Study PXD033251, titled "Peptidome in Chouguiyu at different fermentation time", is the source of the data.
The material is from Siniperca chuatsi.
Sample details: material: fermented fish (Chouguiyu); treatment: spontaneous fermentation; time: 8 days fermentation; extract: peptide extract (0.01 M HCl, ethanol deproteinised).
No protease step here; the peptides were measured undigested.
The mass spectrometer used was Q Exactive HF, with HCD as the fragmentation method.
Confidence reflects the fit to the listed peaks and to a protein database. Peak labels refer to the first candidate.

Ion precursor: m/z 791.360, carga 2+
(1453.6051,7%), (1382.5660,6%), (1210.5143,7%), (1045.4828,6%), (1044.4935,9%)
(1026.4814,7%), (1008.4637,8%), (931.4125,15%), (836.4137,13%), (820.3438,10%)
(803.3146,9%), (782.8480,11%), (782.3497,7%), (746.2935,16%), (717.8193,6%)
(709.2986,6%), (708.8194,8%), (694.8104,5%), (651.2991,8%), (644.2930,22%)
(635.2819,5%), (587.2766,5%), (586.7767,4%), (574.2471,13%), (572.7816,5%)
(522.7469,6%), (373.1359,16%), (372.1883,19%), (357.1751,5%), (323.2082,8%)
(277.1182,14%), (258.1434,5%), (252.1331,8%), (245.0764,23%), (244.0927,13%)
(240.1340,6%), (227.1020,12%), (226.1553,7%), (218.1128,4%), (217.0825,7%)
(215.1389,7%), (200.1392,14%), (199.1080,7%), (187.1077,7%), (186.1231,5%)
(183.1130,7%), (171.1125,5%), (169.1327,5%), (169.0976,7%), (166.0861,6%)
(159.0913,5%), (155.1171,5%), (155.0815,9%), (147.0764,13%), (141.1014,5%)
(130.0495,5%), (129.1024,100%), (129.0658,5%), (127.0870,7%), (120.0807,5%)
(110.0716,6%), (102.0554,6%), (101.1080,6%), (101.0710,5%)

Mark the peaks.
101.0710,internal AG-CO
101.1080,a1
102.0554,E immonium
120.0807,F immonium
129.0658,internal AG
166.0861,y1
171.1125,internal IG
183.1130,b2-NH3
186.1231,internal GK
200.1392,b2
217.0825,internal DE-CO
240.1340,b3-NH3
244.0927,internal AGD
245.0764,internal DE
277.1182,y2-H2O
357.1751,internal IGAD
372.1883,b4
373.1359,internal GADE
522.7469,b11++
574.2471,b6
586.7767,b13++
587.2766,b13++ M+1
635.2819,b14-H2O++
644.2930,b14++
651.2991,y6
708.8194,b15++
746.2935,b8
782.3497,precursor-H2O++
782.8480,precursor-NH3++
803.3146,b9
836.4137,y8
931.4125,b10
1008.4637,y10
1026.4814,b11-H2O
1044.4935,b11
1210.5143,y12
1382.5660,y14
1453.6051,y15

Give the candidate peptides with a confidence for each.
- KAGDSDGDGKIGADEF, probability 99%

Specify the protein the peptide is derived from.
Parvalbumin (D2KQG1), residues 88 to 103.

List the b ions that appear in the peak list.
b2, b4, b6, b8, b9, b10, b11, b13, b14 and b15.

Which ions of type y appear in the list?
y1, y6, y8, y10, y12, y14 and y15.

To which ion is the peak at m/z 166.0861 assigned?
The annotation at m/z 166.0861 is y1, which stands for the last residue (F), charge 1+.